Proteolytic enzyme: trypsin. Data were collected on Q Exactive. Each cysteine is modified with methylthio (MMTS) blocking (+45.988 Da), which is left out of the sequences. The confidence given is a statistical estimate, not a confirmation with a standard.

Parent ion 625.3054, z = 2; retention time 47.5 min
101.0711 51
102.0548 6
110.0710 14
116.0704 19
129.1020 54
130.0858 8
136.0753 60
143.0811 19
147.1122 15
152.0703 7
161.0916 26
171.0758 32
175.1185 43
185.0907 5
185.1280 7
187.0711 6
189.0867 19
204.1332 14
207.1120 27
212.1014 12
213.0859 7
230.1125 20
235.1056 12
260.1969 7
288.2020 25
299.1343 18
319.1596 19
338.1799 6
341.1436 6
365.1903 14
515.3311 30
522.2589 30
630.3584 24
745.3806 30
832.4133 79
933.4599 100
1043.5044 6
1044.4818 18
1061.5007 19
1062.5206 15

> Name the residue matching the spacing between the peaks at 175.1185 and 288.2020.
The distance between the peaks is 113.0835, which fits the residue mass of leucine or isoleucine (L/I), 113.0841.

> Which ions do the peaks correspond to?
175.1185 is y1, 288.2020 is y2, 515.3311 is y4, 630.3584 is y5, 745.3806 is y6, 832.4133 is y7, 933.4599 is y8, 189.0867 is b2, 1043.5044 is y9-H2O, 522.2589 is y9-H2O++, 171.0758 is b2-H2O, 299.1343 is b3-H2O, 161.0916 is a2, 212.1014 is TQ-H2O internal, 230.1125 is TQ internal, 101.0711 is immonium Q

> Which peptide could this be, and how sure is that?
STQTSDDNIIR (confidence 99%)

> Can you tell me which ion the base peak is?
The annotation at m/z 933.4599 is y8, which stands for the last 8 residues (TSDDNIIR), charge 1+.